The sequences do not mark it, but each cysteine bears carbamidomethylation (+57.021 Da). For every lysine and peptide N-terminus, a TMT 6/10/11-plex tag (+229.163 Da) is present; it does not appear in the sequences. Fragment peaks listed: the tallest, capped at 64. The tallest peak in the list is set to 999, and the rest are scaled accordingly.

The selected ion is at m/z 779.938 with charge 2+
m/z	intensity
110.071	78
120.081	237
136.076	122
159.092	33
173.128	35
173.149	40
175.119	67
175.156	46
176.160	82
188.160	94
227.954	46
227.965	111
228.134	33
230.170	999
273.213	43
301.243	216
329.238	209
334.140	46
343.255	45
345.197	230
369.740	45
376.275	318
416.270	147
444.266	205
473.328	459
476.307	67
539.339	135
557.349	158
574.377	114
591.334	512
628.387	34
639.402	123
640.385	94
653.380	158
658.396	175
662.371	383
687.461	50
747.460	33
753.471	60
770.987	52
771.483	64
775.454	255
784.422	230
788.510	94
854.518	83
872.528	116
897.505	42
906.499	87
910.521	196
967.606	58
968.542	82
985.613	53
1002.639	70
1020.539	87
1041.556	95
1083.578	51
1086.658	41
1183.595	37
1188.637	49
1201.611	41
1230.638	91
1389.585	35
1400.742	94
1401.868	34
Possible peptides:
  VFDAIMNYK (prob. 99%)
Molecular formula: C67[13C]8H117N13[15N]2O18S
Theoretical neutral mass: 1557.8631 Da
Species: Drosophila melanogaster
Precursor neutral mass: 1557.861 Da
Marked peaks:
120.081: F immonium
136.076: Y immonium
230.170: tag ion
301.243: a1
329.238: b1
334.140: internal-FDA
376.275: y1
476.307: b2
539.339: y2
591.334: b3
653.380: y3
662.371: b4
747.460: a5
775.454: b5
784.422: y4
897.505: y5
906.499: b6
968.542: y6
1020.539: b7
1083.578: y7
1183.595: b8
1230.638: y8

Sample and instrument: The sample was taken from Drosophila melanogaster. The sample: material: embryos; time: 18-24 h after egg laying; extract: anti-HA immunoprecipitation; mixed conditions: BRWD3-HA IP and Oregon-R control IP, 3 replicates each. Proteins were proteolysed with trypsin. The spectra come from Orbitrap Fusion, and fragmentation was by HCD.